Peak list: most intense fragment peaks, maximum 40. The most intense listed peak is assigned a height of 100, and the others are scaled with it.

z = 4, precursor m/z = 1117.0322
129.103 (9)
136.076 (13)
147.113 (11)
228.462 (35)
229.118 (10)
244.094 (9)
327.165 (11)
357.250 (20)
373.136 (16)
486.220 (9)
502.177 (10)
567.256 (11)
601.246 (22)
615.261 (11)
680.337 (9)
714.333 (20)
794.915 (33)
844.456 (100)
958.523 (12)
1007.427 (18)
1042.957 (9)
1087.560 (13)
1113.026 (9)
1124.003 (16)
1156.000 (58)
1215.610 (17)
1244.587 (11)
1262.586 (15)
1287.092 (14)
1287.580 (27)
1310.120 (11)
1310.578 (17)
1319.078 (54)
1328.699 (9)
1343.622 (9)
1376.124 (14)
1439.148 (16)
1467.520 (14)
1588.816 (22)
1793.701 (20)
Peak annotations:
| m/z | ion |
|---|---|
| 147.113 | y1+ +K |
| 357.250 | y3+ +PL |
| 958.523 | y9+ |
| 1087.560 | y10+ +E |
| 1215.610 | y11+ +Q |
| 1328.699 | y12+ +L |
| 1588.816 | y14+ +PY |
| 794.915 | y14++ |
| 1262.586 | y33+++ |
| 567.256 | b5+ |
| 680.337 | b6+ +L |
| 1244.587 | b22++ |
| 1310.120 | b23++ +M |
| 1439.148 | b25++ +EE |
| 129.103 | y1-H2O+ |
| 136.076 | imm Y |
Putative peptide: YAQGFLPEKLPQQDHTTTTDSEMEEPYLQESKEEGAPLK
Certainty: 0.90
Modifications: none; Chemical formula: C195H298N48O70S; Mass error: +0.9 ppm; Matched intensity: 31%; Measured neutral mass: 4464.100 Da; Stretches of unproven order: Y1-F5, P7-E22, P26-Y27, S31-A36, P37-L38

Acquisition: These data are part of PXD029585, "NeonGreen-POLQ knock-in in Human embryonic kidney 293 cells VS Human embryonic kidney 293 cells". Sample source (organism): Homo sapiens. Experimental condition: strain: HEK-293T; material: nuclear extract; extract: mNeonGreen-Trap immunoprecipitation. Cleavage enzyme: trypsin. Spectra were recorded on Orbitrap Exploris 480 using HCD fragmentation.